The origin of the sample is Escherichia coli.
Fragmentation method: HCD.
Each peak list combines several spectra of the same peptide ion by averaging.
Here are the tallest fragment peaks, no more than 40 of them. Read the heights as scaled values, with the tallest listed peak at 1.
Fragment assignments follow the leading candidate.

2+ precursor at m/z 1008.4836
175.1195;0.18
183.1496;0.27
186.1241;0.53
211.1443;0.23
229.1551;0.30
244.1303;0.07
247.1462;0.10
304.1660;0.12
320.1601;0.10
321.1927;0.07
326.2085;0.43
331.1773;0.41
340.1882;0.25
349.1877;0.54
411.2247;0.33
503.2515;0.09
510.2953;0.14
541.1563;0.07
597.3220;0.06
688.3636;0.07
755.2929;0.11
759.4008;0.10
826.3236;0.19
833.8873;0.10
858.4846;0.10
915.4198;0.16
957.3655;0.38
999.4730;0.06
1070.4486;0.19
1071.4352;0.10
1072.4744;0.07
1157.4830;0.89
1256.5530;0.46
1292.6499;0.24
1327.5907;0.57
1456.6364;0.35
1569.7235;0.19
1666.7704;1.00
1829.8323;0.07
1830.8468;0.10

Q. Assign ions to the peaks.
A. y(1)+ (175.1195); b(2)+ (186.1241); y(2)+ (304.1660); a(3)+ (321.1927); b(3)-H2O+ (331.1773); internal PLE (340.1882); b(3)+ (349.1877); internal PLEA (411.2247); internal YPLE (503.2515); internal PLEAV (510.2953); internal PLEAVS (597.3220); b(6)+ (688.3636); b(7)+ (759.4008); b(8)+ (858.4846); precursor-H2O++ (999.4730); y(8)+ (1071.4352); y(15)+ (1830.8468)

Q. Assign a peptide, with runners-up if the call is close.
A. GKYPLEAVSIM[Oxidation]ATIC[Cysteinyl]ER, 0.99

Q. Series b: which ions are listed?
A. b2, b3, b6, b7 and b8.